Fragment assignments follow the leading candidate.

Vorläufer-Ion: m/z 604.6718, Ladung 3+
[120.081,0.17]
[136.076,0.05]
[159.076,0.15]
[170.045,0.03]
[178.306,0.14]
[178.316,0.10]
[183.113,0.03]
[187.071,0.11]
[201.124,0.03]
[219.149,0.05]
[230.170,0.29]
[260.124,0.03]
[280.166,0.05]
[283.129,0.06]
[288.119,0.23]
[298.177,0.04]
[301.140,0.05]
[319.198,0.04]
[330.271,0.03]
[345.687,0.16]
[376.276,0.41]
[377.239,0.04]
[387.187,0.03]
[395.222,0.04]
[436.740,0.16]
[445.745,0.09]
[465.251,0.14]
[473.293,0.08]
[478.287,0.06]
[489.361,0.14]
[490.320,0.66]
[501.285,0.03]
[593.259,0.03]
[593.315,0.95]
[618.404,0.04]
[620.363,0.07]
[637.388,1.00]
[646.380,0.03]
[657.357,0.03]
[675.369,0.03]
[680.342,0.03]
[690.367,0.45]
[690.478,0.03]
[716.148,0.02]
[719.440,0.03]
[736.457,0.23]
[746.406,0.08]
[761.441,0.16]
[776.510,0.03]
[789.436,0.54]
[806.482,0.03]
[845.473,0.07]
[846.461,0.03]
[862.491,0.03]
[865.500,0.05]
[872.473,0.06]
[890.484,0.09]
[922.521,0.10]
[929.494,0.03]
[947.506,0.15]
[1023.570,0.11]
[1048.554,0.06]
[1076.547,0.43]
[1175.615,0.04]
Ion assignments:
y1: 376.28
y2: 490.32
y3: 637.39
y3++: 319.20
y4: 736.46
y5: 865.50
y6: 922.52
y7: 1023.57
b1: 377.24
b2: 478.29
b3: 593.32
b4: 690.37
b5: 789.44
b6: 890.48
b7: 947.51
b8: 1076.55
b9: 1175.62
y2-NH3: 473.29
y3-NH3: 620.36
b6-H2O: 872.47
b7-H2O: 929.49
a5: 761.44
a6: 862.49
a8: 1048.55
int TG: 159.08
int VT-H2O: 183.11
int GE: 187.07
int VT: 201.12
int PVT-H2O: 280.17
int TGE: 288.12
int PVT: 298.18
int VTGE: 387.19
Imm-F: 120.08
tag ion: 230.17
Candidate peptides:
* [TMT6plex]-FTDPVTGEVFNK[TMT6plex] (secure)
Theoretical neutral mass: 1810.9871 Da | Mass error: +3.6 ppm | Bond coverage: 11 of 11 | Observed mass: 1810.994 Da | Residues the ladder does not order: none

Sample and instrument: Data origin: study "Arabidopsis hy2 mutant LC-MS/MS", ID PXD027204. Species: Arabidopsis thaliana. Conditions of this sample: strain: Col-4; material: seedlings; genotype: wild type; medium: half-strength Murashige and Skoog, 1% sucrose, agar; fraction: 5. The protease used was trypsin. The fragmentation method was HCD, and the measurements were made on Orbitrap Fusion Lumos.